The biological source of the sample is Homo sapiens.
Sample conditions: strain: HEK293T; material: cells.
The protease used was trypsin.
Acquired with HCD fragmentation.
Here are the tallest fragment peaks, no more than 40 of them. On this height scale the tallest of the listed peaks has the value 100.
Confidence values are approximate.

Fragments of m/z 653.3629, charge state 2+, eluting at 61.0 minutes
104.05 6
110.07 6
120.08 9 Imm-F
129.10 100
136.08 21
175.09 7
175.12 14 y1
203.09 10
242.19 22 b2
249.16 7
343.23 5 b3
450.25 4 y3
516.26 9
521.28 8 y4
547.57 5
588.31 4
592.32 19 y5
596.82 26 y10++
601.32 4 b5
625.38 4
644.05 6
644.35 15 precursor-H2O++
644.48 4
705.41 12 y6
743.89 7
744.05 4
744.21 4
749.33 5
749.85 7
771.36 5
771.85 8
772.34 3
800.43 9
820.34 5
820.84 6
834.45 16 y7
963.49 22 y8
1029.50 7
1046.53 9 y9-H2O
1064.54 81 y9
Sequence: IKTEEIAAFQR
Est. probability: 0.99
PTMs: none; Cleavages seen: 9 of 10; Source protein: Kinesin-like protein KIF7 (KIF7, Q2M1P5); Location: 879-889; Taxon: Homo sapiens; Neutral mass: 1304.711 Da; Stretches of unproven order: F9-Q10